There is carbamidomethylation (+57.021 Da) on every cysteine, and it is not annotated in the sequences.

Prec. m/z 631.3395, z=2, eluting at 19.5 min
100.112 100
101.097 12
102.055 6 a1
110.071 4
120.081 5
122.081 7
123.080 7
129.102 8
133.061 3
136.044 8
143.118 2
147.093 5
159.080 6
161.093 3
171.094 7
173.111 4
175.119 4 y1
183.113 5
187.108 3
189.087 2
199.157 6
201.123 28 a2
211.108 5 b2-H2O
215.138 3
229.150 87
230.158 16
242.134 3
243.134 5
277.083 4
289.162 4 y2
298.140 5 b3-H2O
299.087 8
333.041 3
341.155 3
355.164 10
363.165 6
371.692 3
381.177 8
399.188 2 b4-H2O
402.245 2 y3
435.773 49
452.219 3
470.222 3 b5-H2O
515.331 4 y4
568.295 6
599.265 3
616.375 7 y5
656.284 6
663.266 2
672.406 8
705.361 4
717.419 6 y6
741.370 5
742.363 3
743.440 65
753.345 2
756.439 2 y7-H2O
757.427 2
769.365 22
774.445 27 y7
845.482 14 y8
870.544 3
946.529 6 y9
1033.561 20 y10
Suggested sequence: EVSTAGTTLLNR (confidence 99%)
Modifications: none | Monoisotopic mass: 1260.6674 Da | Share of listed intensity explained: 21% | Cleavages seen: 10 of 11 | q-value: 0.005 | Organism: Mus musculus | Termini: one end was not made by the enzyme

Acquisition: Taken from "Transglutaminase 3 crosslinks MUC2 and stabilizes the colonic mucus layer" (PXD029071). The sample under study is from Mus musculus. The study asks whether transglutaminase 3 (TGM3) cross-links the MUC2 mucin and stabilizes the colonic mucus layer. Colonic mucus from wild-type and Tgm3 knockout mice was separated by composite agarose-PAGE, and MUC2 bands were excised and analysed by LC-MS/MS to characterise the mucin. Experimental condition: strain: C57BL/6N; material: colonic mucus, MUC2 gel band; genotype: wild type. Proteins were proteolysed with trypsin. Instrument of acquisition: Q Exactive HF.